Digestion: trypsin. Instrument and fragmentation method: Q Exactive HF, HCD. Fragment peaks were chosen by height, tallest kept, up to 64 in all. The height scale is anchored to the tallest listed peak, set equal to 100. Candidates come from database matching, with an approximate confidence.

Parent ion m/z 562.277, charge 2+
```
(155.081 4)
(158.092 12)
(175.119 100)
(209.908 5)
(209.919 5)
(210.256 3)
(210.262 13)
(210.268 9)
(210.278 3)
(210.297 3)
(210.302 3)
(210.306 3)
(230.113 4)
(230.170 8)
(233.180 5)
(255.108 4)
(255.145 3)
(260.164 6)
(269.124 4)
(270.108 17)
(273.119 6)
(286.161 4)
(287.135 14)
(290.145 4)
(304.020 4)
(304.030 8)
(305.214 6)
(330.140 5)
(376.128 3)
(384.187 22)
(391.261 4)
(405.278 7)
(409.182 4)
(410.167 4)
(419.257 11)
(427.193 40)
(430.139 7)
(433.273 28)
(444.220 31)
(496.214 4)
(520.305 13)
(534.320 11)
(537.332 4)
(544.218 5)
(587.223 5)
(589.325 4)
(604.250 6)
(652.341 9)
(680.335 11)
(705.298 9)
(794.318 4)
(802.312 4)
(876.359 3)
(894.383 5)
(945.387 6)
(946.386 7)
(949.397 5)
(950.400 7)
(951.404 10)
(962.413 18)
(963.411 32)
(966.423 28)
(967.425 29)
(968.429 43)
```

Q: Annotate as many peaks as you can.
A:
- y1, 175.119
- y4-NH3, 427.193
- y4, 444.220
- int(PGD), 270.108
- b2, 520.305
- y1-NH3, 158.092
- b3, 680.335
- b1, 419.257
- a3, 652.341
- y6, 705.298
- int(C(cam)PGD), 430.139
- y2-NH3, 273.119
- y5, 604.250
- intact tag, 305.214
- y3-NH3, 330.140
- y5-NH3, 587.223
- y2, 290.145
- a1, 391.261

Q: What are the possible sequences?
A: (tmtpro)-NTC(cam)PGDR
Conf.: 99%
Alternatives: -

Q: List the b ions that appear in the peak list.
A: b1, b2 and b3.